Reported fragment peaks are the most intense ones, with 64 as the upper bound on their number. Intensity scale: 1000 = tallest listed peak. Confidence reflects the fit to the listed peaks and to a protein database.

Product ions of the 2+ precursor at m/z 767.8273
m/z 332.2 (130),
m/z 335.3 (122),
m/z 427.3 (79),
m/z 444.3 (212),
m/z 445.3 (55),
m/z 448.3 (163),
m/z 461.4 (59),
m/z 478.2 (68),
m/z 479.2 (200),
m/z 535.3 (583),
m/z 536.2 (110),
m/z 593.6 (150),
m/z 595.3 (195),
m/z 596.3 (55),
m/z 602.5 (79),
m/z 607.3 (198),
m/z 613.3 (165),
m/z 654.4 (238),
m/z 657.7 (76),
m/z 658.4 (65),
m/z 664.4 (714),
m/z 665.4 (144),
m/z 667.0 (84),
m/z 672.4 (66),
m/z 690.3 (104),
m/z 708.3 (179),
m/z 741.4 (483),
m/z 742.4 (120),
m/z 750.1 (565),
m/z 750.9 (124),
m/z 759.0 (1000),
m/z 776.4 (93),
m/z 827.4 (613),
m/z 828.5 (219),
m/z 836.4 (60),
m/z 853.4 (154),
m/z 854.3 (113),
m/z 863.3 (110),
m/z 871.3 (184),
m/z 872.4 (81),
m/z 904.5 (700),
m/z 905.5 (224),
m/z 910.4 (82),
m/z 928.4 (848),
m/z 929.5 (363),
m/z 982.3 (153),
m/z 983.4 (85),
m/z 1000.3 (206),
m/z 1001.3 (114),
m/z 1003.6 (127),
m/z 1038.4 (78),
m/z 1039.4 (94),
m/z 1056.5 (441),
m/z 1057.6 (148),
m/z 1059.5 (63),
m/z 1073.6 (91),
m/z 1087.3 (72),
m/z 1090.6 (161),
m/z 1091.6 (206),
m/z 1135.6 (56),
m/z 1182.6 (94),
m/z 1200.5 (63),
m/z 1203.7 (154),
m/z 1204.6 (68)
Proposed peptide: SDEFQTYESLC[+57.0215]R (almost certain)
Modified residues: carbamidomethylation on C11 | Monoisotopic mass: 1533.6406 Da | Backbone bonds with an ion: 9 of 11 | Neutral mass: 1533.640 Da | Order taken from the database: S1-D2, C11-R12
Labelled peaks: b3 (332.2), y2 (335.3), y3 (448.3), b4 (479.2), y4 (535.3), y4 isotope (536.2), y9²⁺ (602.5), b5 (607.3), y5 (664.4), y5 isotope (665.4), y10²⁺ (667.0), b6-H2O (690.3), b6 (708.3), parent-H2O²⁺ (759.0), y6 (827.4), y6 isotope (828.5), b7-H2O (853.4), b7 (871.3), b7 isotope (872.4), y7-H2O (910.4), y7 (928.4), y7 isotope (929.5), b8-H2O (982.3), b8-H2O isotope (983.4), b8 (1000.3), b8 isotope (1001.3), y8-H2O (1038.4), y8-NH3 (1039.4), y8 (1056.5), y8 isotope (1057.6), a9 (1059.5), b9 (1087.3), b10-H2O (1182.6), b10 (1200.5), y9 (1203.7), y9 isotope (1204.6)

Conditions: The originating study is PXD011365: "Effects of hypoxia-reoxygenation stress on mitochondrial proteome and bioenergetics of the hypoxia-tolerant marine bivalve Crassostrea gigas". The sample analysed here came from Magallana gigas. Recorded for this sample: material: gill mitochondria; extract: phosphoprotein-enriched mitochondrial proteins. Digestion of the proteins employed trypsin. MS2 resolution: low (0.5 m/z tolerance).